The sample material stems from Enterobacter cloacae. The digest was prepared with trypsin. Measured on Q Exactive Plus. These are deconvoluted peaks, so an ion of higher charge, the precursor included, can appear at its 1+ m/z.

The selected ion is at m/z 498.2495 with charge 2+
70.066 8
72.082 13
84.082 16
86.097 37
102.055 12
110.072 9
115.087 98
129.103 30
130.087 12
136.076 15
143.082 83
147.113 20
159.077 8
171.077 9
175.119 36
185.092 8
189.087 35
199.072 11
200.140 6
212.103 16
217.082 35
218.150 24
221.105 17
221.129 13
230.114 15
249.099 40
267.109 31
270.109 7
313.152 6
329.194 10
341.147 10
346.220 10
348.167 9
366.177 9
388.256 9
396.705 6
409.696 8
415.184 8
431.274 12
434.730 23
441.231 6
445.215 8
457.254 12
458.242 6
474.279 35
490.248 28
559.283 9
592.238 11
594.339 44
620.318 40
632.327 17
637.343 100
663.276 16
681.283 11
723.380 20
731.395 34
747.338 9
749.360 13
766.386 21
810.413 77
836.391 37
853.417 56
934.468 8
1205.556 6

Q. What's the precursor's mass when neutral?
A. 994.484 Da = 2 × (m/z − 1.00728).

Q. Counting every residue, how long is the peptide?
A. Length: 8 residues.

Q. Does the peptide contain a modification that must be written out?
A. Yes, specifically carbamidomethylation on D4.

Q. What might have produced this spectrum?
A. AASD(+57.02)YQKR (prob. 90%)

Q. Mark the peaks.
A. imm K-NH3 = 84.08, a2 = 115.09, imm Y = 136.08, b2 = 143.08, y1 = 175.12, b3-H2O = 212.10, b3 = 230.11, y3 = 431.27, y4 = 594.34, y5-NH3 = 749.36, y5 = 766.39, y6-NH3 = 836.39, y6 = 853.42

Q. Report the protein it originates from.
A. CTP synthase (pyrG, A0A155Z004), residues 535 to 542; number of other genes with the same peptide: 1.